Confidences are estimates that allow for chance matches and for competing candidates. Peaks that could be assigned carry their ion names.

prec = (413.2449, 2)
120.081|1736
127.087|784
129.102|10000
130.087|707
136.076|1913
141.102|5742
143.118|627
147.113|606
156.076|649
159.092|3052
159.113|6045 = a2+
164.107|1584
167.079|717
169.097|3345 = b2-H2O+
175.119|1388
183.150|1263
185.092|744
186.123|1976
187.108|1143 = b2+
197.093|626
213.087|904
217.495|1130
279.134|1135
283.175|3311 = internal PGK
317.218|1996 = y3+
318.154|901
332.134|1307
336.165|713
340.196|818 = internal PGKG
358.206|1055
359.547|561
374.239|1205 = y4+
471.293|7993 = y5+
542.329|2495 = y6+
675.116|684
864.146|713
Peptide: SVPAPGKGI
Reliability: uncertain
Next best: SVPAPGKGL - uncertain
Mass alone cannot separate the I and L versions.

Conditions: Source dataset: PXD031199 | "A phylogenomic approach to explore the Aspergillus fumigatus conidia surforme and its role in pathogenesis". Peptides were produced with trypsin as the protease. Spectrometer: Q Exactive HF.